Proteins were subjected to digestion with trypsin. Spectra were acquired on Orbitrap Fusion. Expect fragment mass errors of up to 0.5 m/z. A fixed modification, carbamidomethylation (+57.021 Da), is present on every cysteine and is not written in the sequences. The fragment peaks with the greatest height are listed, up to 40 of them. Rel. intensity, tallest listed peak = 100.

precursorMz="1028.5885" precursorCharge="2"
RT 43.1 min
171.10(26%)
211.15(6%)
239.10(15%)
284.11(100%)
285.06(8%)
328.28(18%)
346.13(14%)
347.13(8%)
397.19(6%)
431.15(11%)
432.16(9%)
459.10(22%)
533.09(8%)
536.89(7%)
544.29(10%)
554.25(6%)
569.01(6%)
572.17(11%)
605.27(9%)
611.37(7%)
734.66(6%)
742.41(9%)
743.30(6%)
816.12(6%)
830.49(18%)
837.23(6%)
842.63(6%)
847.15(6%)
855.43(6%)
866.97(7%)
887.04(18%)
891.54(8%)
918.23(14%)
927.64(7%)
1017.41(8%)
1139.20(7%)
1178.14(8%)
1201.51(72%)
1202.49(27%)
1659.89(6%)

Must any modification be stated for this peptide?
The answer is no.

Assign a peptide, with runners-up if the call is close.
GLILPTFLPSVAELLSETR (0.99)

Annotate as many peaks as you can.
605.27 is y5, 847.15 is y7, 918.23 is y8, 1017.41 is y9, 1201.51 is y11, 1659.89 is y15, 887.04 is y16++, 171.10 is b2, 284.11 is b3, 397.19 is b4, 742.41 is b7, 855.43 is b8, 830.49 is y15++ or y7-NH3, 1202.49 is y11 M+1

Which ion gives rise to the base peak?
At m/z 284.11: b3, corresponding to the first 3 residues (GLI), charge 1+.